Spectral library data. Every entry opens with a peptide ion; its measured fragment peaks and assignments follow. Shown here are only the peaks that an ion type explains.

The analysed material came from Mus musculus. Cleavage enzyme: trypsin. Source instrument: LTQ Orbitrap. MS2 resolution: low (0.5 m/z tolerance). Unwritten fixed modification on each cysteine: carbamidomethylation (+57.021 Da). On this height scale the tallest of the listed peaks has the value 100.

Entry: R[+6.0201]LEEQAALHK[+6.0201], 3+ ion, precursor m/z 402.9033
-----
349.0 ... 13 = y(9)+++
358.4 ... 18 = b(6)-H2O++
367.4 ... 25 = b(6)++
377.3 ... 7 = a(3)
393.8 ... 100 = b(7)-H2O++
405.3 ... 8 = b(3)
474.3 ... 26 = y(4)
534.3 ... 27 = b(4)
545.5 ... 28 = y(5)
662.3 ... 23 = b(5)
733.5 ... 5 = b(6)
-----
Chance of being right: 0.95

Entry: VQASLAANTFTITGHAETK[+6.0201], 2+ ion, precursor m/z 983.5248
-----
552.2 ... 20 = b(6)-H2O
591.2 ... 13 = y(5)
623.1 ... 10 = b(7)-H2O
648.3 ... 44 = y(6)
749.3 ... 100 = y(7)
750.3 ... 22 = y(7) isotope
834.2 ... 10 = y(16)++
844.3 ... 9 = y(8)-H2O
862.4 ... 31 = y(8)
869.6 ... 47 = y(17)++
907.5 ... 22 = b(18)++
963.3 ... 78 = y(9)
974.5 ... 32 = precursor-H2O++
1086.4 ... 13 = b(11)-H2O
1110.4 ... 65 = y(10)
1111.4 ... 19 = y(10) isotope
1211.4 ... 51 = y(11)
1212.5 ... 37 = y(11) isotope
1307.5 ... 22 = y(12)-H2O
1325.2 ... 38 = y(12)
1378.5 ... 11 = y(13)-H2O
1379.5 ... 16 = y(13)-NH3
1396.5 ... 63 = y(13)
1450.5 ... 21 = y(14)-NH3
1467.6 ... 69 = y(14)
1468.7 ... 39 = y(14) isotope
1580.8 ... 13 = y(15)
1583.6 ... 28 = b(16)
1695.7 ... 14 = b(17)-NH3
1712.7 ... 12 = b(17)
-----
Chance of being right: 0.99